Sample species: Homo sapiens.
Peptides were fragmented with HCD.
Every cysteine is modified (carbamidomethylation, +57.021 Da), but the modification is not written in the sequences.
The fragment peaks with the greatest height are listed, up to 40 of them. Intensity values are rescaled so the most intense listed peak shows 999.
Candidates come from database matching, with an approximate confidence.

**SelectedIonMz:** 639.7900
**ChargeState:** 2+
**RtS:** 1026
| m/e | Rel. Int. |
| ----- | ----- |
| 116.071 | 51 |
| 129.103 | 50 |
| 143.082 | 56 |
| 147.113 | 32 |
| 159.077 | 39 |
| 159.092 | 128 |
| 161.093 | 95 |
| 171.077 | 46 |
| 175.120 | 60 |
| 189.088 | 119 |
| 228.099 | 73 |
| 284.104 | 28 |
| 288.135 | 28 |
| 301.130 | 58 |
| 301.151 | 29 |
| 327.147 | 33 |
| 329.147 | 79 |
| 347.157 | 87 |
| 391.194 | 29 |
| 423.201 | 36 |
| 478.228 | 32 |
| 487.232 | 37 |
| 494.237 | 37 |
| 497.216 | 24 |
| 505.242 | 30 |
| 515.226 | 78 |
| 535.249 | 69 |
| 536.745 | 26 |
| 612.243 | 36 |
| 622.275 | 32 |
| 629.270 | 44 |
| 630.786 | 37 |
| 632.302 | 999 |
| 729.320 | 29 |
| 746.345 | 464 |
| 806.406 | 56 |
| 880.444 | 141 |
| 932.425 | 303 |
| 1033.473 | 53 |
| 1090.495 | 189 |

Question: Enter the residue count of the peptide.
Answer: Residues: 12.

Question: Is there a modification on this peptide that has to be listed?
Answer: Nope.

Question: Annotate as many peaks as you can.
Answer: 159.077 internal TG, 159.092 immonium W, 161.093 a2, 171.077 b2-H2O, 175.120 y1, 189.088 b2, 228.099 b3-H2O, 288.135 internal TW, 301.130 internal WN, 329.147 b4-H2O, 347.157 b4, 391.194 y3, 478.228 y4, 515.226 b5-H2O, 535.249 y5, 536.745 y10-H2O^2+, 629.270 b6-H2O, 630.786 parent-H2O^2+, 632.302 y6, 729.320 y7-NH3, 746.345 y7, 932.425 y8, 1033.473 y9, 1090.495 y10

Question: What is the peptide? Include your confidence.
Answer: STGTWNPGSSER, 99%

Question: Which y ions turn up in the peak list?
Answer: y1, y3, y4, y5, y6, y7, y8, y9 and y10.

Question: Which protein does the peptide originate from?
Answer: Fibrinogen alpha chain (FGA, P02671), residues 356 to 367.